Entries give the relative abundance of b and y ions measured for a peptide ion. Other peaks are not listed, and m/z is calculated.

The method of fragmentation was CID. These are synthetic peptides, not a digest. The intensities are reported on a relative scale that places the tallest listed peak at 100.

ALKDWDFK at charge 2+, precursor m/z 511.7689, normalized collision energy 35
(185.128,2) = b2
(294.181,76) = y2
(313.223,2) = b3
(409.208,1) = y3
(419.708,27) = y6 2+
(428.250,8) = b4
(476.250,8) = y7 2+
(595.287,9) = y4
(614.330,2) = b5
(710.314,20) = y5
(729.357,100) = b6
(838.409,18) = y6
(876.425,4) = b7

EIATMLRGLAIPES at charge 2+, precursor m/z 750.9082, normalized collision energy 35
(314.171,3) = b3
(332.145,48) = y3
(445.229,9) = y4
(516.266,3) = y5
(528.797,1) = b10 2+
(585.339,3) = b11 2+
(633.866,6) = b12 2+
(659.343,2) = b6
(686.372,3) = y7
(698.387,22) = b13 2+
(815.444,3) = b7
(842.473,1) = y8
(955.557,2) = y9
(985.550,9) = b9
(1056.587,14) = b10
(1169.671,100) = b11

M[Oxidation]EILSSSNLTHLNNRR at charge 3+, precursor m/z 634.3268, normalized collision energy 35
(277.085,6) = b2
(390.169,21) = b3
(503.253,4) = b4
(590.285,1) = b5
(612.831,36) = y10 2+
(656.347,14) = y11 2+
(699.863,53) = y12 2+
(756.406,100) = y13 2+
(812.948,58) = y14 2+
(877.469,4) = y15 2+
(878.392,3) = b8

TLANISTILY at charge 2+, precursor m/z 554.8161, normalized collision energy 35
(182.081,41) = y1
(215.139,2) = b2
(286.176,2) = b3
(295.165,43) = y2
(400.219,4) = b4
(408.249,9) = y3
(509.297,40) = y4
(513.303,77) = b5
(596.329,100) = y5
(600.335,27) = b6
(701.383,6) = b7
(709.413,2) = y6
(814.467,46) = b8
(823.456,4) = y7
(894.493,3) = y8
(927.551,89) = b9

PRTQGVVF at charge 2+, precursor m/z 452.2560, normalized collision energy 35
(166.086,39) = y1
(254.161,5) = b2
(265.155,47) = y2
(320.182,27) = b6 2+
(369.716,98) = b7 2+
(421.245,3) = y4
(483.267,5) = b4
(540.289,4) = b5
(639.357,100) = b6
(650.351,3) = y6
(738.426,86) = b7

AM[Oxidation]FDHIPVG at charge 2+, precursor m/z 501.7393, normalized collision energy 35
(219.080,4) = b2
(272.160,13) = y3
(366.148,3) = b3
(385.245,3) = y4
(414.689,33) = b7 2+
(464.223,100) = b8 2+
(466.221,1) = y8 2+
(618.234,1) = b5
(637.330,1) = y6
(731.318,23) = b6
(784.399,10) = y7
(828.371,1) = b7

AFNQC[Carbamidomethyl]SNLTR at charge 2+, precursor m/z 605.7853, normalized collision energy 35
(175.119,6) = y1
(219.113,6) = b2
(276.167,46) = y2
(333.156,7) = b3
(375.682,3) = y6 2+
(389.251,35) = y3
(439.711,7) = y7 2+
(461.214,13) = b4
(496.733,100) = y8 2+
(503.294,18) = y4
(570.267,16) = y9 2+
(590.326,38) = y5
(621.245,11) = b5
(708.277,7) = b6
(750.356,59) = y6
(822.320,9) = b7
(878.415,26) = y7
(935.404,12) = b8
(992.458,26) = y8
(1036.452,9) = b9

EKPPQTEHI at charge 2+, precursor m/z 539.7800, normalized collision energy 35
(258.145,2) = b2
(269.161,2) = y2
(411.211,32) = y7 2+
(474.233,21) = b8 2+
(475.259,5) = y8 2+
(499.251,4) = y4
(724.362,4) = y6
(821.415,100) = y7

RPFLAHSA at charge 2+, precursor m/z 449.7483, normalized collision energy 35
(177.087,9) = y2
(254.161,6) = b2
(314.146,6) = y3
(361.708,82) = b6 2+
(405.224,100) = b7 2+
(514.314,6) = b4
(585.351,42) = b5
(722.410,24) = b6
(742.388,3) = y7

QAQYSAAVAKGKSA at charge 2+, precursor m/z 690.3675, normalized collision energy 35
(200.103,7) = b2
(362.203,7) = y4
(401.743,1) = y9 2+
(445.259,4) = y10 2+
(490.298,33) = y5
(491.225,7) = b4
(509.769,3) = b10 2+
(526.790,4) = y11 2+
(538.280,12) = b11 2+
(561.336,8) = y6
(578.257,3) = b5
(590.820,32) = y12 2+
(602.328,24) = b12 2+
(626.338,10) = y13 2+
(645.844,100) = b13 2+
(649.294,14) = b6
(660.404,33) = y7
(720.331,3) = b7
(731.441,10) = y8
(819.400,11) = b8
(890.437,15) = b9
(1018.532,6) = b10
(1075.553,14) = b11
(1180.632,14) = y12
(1203.648,3) = b12
(1251.669,1) = y13

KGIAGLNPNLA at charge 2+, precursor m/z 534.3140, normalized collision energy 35
(203.139,2) = y2
(370.245,1) = b4
(414.235,8) = y4
(433.248,8) = b9 2+
(489.790,100) = b10 2+
(528.278,2) = y5
(540.350,3) = b6
(654.393,12) = b7
(865.489,7) = b9

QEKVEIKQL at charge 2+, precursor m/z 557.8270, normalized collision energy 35
(243.140,12) = b4 2+
(258.108,2) = b2
(260.160,13) = y2
(386.203,1) = b3
(388.255,13) = y3
(428.250,4) = b7 2+
(429.276,5) = y7 2+
(485.272,4) = b4
(492.280,100) = b8 2+
(493.798,9) = y8 2+
(501.340,34) = y4
(614.314,10) = b5
(630.382,7) = y5
(727.398,7) = b6
(729.451,6) = y6
(855.493,23) = b7
(857.545,6) = y7
(983.552,2) = b8